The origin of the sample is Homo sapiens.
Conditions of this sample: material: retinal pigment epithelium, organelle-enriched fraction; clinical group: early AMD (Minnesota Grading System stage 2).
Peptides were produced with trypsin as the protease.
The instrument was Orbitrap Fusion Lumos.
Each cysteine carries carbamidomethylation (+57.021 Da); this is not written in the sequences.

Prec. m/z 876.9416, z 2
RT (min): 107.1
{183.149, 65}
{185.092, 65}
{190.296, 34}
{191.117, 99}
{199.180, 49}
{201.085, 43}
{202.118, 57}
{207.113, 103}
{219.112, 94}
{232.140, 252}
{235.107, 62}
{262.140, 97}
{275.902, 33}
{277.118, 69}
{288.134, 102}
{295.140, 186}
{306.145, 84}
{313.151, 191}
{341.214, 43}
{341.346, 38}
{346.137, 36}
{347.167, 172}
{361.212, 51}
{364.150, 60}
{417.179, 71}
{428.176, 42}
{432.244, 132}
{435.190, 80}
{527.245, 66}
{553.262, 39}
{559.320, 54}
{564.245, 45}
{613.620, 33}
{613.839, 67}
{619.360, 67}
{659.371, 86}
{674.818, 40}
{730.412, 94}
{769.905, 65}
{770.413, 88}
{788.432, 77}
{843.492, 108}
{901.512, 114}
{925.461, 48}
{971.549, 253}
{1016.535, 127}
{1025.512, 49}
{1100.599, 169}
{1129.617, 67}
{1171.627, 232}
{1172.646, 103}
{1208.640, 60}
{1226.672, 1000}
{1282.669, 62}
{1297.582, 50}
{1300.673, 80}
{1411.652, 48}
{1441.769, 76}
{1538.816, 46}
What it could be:
1. FASFEAQ(+0.98)GALANIAVDK 0.99
Elemental formula: C79H121N19O26
Intensity explained: 33%
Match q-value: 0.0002
Protein match: HLA class II histocompatibility antigen, DR alpha chain (HLA-DRA, P01903)
Taxon: Homo sapiens
Neutral mass: 1751.869 Da
Order taken from the database: F1-A2, G8-A9, N12-I13, D16-K17
Annotation: 971.55: y10, 1171.63: y12, 1100.60: y11, 432.24: y4, 843.49: y8, 288.13: b3-18, 191.12: a2, 262.14: y2, 219.11: b2, 730.41: y7, 659.37: y6, 306.15: b3, 435.19: internal ASFE, 1300.67: y13, 1282.67: y13-18, 364.15: internal SFE, 361.21: y3, 564.25: b5-18, 346.14: internal SFE-18